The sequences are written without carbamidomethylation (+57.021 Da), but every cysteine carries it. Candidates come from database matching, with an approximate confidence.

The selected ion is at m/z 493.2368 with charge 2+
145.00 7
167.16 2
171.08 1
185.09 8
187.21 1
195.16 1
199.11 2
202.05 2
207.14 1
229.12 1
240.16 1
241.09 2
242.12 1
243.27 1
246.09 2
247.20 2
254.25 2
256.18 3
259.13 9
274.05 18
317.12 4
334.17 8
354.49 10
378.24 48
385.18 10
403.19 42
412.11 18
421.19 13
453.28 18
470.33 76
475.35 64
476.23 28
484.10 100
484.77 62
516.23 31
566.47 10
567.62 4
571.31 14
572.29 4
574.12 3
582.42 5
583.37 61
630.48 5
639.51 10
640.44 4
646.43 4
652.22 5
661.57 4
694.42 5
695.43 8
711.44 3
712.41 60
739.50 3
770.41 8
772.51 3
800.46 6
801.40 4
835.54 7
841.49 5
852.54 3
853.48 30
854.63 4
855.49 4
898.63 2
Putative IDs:
* SGEEIK[+8.0142]SNN: firm
Modifications: a heavy SILAC label on K6; Formula: C32[13C]6H64N10[15N]2O18; Theoretical neutral mass: 984.4604 Da; Intensity explained: 59%; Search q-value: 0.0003; Protein's organism: Staphylococcus aureus; Measured neutral mass: 984.459 Da
Identified fragments: 334.17 y3 +SNN, 470.33 y4 +K[+8.0142], 583.37 y5 +I, 712.41 y6 +E, 841.49 y7 +E, 421.19 y7^2+, 145.00 b2 +SG, 274.05 b3 +E, 403.19 b4 +E, 516.23 b5 +I, 739.50 b7 +K[+8.0142]S, 853.48 b8 +N, 229.12 y2-H2O, 317.12 y3-NH3, 453.28 y4-NH3, 694.42 y6-H2O, 695.43 y6-NH3, 256.18 b3-H2O, 385.18 b4-H2O, 835.54 b8-H2O, 246.09 a3, 711.44 a7, 484.10 p-H2O^2+, 854.63 b8 13C

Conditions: The sample was obtained from Staphylococcus aureus subsp. aureus str. Newman. Experimental condition: strain: Newman; material: cells; medium: chemically defined medium without methionine; treatment: methionine addition after methionine deprivation; dose: 10 mM methionine. Protease used: trypsin. The fragment scans are low resolution (about ±0.5 m/z).